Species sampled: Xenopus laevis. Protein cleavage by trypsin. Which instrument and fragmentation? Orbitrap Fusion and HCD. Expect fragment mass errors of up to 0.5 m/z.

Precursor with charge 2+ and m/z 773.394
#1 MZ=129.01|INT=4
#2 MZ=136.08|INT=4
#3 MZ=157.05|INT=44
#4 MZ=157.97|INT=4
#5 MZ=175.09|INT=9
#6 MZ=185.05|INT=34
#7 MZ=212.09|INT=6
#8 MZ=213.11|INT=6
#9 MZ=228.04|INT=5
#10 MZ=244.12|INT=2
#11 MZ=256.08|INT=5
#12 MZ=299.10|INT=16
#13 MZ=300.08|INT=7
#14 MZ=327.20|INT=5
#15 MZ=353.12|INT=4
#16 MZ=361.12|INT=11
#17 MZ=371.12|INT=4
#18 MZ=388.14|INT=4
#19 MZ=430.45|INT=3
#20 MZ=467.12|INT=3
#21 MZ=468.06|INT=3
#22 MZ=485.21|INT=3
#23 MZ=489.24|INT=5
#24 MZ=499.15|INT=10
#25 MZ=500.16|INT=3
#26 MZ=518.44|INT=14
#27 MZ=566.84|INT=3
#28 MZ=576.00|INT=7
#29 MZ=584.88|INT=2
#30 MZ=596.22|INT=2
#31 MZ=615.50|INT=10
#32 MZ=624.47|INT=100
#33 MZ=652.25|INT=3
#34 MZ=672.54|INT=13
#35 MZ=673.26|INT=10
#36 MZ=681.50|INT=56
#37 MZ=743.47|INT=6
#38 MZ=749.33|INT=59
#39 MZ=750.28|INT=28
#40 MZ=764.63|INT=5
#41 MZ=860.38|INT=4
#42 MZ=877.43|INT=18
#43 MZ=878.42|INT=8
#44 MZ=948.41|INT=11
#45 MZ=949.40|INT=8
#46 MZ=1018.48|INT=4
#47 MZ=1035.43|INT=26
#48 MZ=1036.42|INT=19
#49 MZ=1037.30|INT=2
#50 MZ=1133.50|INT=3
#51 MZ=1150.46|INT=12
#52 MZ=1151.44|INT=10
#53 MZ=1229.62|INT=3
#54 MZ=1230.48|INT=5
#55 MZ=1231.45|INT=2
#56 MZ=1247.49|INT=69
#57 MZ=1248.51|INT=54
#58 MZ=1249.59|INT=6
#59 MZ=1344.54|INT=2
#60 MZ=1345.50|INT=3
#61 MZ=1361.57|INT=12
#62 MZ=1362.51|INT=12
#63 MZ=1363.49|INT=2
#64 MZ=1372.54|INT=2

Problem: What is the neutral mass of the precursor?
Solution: By the relation M = (m/z − 1.00728) × 2, M is 1544.773 Da.

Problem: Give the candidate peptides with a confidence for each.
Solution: AINPDSAQPYKWR - very strong, 99%

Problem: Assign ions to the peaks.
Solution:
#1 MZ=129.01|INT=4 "none"
#2 MZ=136.08|INT=4 "Y immonium"
#3 MZ=157.05|INT=44 "a_2+ or y_1-H2O+"
#4 MZ=157.97|INT=4 "none"
#5 MZ=175.09|INT=9 "y_1+"
#6 MZ=185.05|INT=34 "b_2+"
#7 MZ=212.09|INT=6 "none"
#8 MZ=213.11|INT=6 "none"
#9 MZ=228.04|INT=5 "none"
#10 MZ=244.12|INT=2 "none"
#11 MZ=256.08|INT=5 "none"
#12 MZ=299.10|INT=16 "b_3+"
#13 MZ=300.08|INT=7 "none"
#14 MZ=327.20|INT=5 "none"
#15 MZ=353.12|INT=4 "none"
#16 MZ=361.12|INT=11 "y_2+"
#17 MZ=371.12|INT=4 "none"
#18 MZ=388.14|INT=4 "none"
#19 MZ=430.45|INT=3 "none"
#20 MZ=467.12|INT=3 "none"
#21 MZ=468.06|INT=3 "none"
#22 MZ=485.21|INT=3 "none"
#23 MZ=489.24|INT=5 "y_3+"
#24 MZ=499.15|INT=10 "none"
#25 MZ=500.16|INT=3 "none"
#26 MZ=518.44|INT=14 "y_8++"
#27 MZ=566.84|INT=3 "none"
#28 MZ=576.00|INT=7 "none"
#29 MZ=584.88|INT=2 "none"
#30 MZ=596.22|INT=2 "none"
#31 MZ=615.50|INT=10 "y_10-H2O++"
#32 MZ=624.47|INT=100 "y_10++"
#33 MZ=652.25|INT=3 "none"
#34 MZ=672.54|INT=13 "y_11-H2O++"
#35 MZ=673.26|INT=10 "none"
#36 MZ=681.50|INT=56 "y_11++"
#37 MZ=743.47|INT=6 "none"
#38 MZ=749.33|INT=59 "y_5+"
#39 MZ=750.28|INT=28 "y_5+ isotope"
#40 MZ=764.63|INT=5 "none"
#41 MZ=860.38|INT=4 "y_6-NH3+"
#42 MZ=877.43|INT=18 "y_6+"
#43 MZ=878.42|INT=8 "y_6+ isotope"
#44 MZ=948.41|INT=11 "y_7+"
#45 MZ=949.40|INT=8 "y_7+ isotope"
#46 MZ=1018.48|INT=4 "y_8-NH3+"
#47 MZ=1035.43|INT=26 "y_8+"
#48 MZ=1036.42|INT=19 "y_8+ isotope"
#49 MZ=1037.30|INT=2 "none"
#50 MZ=1133.50|INT=3 "y_9-NH3+"
#51 MZ=1150.46|INT=12 "y_9+"
#52 MZ=1151.44|INT=10 "y_9+ isotope"
#53 MZ=1229.62|INT=3 "y_10-H2O+"
#54 MZ=1230.48|INT=5 "y_10-NH3+"
#55 MZ=1231.45|INT=2 "y_10-NH3+ isotope"
#56 MZ=1247.49|INT=69 "y_10+"
#57 MZ=1248.51|INT=54 "y_10+ isotope"
#58 MZ=1249.59|INT=6 "none"
#59 MZ=1344.54|INT=2 "y_11-NH3+"
#60 MZ=1345.50|INT=3 "none"
#61 MZ=1361.57|INT=12 "y_11+"
#62 MZ=1362.51|INT=12 "y_11+ isotope"
#63 MZ=1363.49|INT=2 "none"
#64 MZ=1372.54|INT=2 "none"